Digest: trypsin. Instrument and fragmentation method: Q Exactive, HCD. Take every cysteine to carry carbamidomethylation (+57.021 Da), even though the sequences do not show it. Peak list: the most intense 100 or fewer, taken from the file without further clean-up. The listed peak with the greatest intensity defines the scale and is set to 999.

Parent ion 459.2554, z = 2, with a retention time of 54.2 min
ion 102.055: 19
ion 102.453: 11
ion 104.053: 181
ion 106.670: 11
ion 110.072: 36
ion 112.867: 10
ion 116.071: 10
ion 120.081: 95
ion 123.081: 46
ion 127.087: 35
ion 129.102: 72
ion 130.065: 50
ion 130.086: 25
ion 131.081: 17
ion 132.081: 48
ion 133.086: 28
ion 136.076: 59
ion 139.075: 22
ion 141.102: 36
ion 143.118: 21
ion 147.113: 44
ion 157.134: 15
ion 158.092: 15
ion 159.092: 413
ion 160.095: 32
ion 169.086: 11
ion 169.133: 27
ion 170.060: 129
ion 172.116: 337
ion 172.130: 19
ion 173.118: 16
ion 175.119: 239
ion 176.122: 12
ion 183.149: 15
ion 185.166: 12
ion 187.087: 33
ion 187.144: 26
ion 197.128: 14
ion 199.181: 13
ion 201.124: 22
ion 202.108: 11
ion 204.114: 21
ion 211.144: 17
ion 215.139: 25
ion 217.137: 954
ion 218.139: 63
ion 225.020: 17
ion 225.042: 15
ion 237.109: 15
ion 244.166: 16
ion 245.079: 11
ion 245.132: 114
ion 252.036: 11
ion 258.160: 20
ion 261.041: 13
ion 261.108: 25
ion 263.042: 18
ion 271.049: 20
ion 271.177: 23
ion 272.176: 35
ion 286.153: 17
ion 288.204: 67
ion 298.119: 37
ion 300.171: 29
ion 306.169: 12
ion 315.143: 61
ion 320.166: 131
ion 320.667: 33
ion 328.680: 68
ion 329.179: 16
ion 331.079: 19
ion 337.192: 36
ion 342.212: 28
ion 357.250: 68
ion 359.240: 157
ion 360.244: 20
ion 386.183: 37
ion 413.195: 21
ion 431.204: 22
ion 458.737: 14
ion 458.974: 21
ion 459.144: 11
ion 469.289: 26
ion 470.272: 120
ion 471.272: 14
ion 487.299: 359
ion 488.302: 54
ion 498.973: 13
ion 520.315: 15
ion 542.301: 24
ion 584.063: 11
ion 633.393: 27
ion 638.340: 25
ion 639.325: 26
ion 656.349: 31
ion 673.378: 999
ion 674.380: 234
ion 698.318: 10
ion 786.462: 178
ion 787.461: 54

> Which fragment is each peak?
104.053 [Imm-M], 158.092 [y1-NH3+], 159.092 [Imm-W], 160.095 [Imm-W 13C], 175.119 [y1+], 176.122 [y1+ 13C], 217.137 [a2+], 218.139 [a2+ 13C], 245.132 [b2+], 271.177 [y2-NH3+], 272.176 [int LW-CO], 288.204 [y2+], 300.171 [int LW], 315.143 [int WQ], 328.680 [y5-NH3++], 329.179 [y5-NH3++ 13C], 337.192 [y5++], 342.212 [y3-NH3+], 359.240 [y3+], 360.244 [y3+ 13C], 386.183 [int WQA], 469.289 [y4-H2O+], 470.272 [y4-NH3+], 471.272 [y4-NH3+ 13C], 487.299 [y4+], 488.302 [y4+ 13C], 656.349 [y5-NH3+], 673.378 [y5+], 674.380 [y5+ 13C], 786.462 [y6+], 787.461 [y6+ 13C]

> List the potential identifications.
MLWQALR
Match confidence: 99%
Not ruled out: none

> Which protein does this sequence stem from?
Cationic amino acid transporter 3 (Slc7a3, P70423), residues 1 to 7.

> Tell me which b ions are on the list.
b2.